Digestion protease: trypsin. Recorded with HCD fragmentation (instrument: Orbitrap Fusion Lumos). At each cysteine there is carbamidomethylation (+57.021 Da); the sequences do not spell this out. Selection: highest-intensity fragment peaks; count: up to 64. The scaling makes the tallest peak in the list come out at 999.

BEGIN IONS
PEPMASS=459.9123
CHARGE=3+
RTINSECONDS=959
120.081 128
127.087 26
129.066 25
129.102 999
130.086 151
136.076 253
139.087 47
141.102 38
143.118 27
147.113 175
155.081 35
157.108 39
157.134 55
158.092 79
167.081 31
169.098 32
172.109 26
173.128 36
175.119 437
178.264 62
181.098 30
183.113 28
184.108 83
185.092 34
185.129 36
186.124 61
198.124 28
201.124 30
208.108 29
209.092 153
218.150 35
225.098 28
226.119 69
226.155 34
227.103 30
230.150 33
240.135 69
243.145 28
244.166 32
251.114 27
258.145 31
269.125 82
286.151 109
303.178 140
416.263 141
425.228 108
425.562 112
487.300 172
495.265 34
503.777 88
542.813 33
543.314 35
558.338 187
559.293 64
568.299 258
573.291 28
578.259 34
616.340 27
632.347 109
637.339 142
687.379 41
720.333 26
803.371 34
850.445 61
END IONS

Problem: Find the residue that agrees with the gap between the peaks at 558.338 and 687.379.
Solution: Between the peaks lies a gap of 129.041, matching glutamate (E), for which the residue mass is 129.043.

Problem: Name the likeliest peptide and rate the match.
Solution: NKERYEAAIQR
Estimated probability: 99%

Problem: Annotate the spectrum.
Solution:
y1 175.119
y2 303.178
y3 416.263
y4 487.300
y5 558.338
y6 687.379
y7 850.445
y8(2+) 503.777
y9(2+) 568.299
y10(2+) 632.347
b2 243.145
y1-H2O 157.108
y1-NH3 158.092
y2-NH3 286.151
y8-NH3(2+) 495.265
y9-H2O(2+) 559.293
b2-NH3 226.119
b6-NH3 803.371
internal AI-CO 157.134
internal AI 185.129
internal KE-CO 230.150
internal KE-H2O 240.135
internal KE 258.145
internal ERYE 578.259
Imm-Y 136.076

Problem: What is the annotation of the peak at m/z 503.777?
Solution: That peak, m/z 503.777, is y8(2+): the last 8 residues (RYEAAIQR), charge 2+.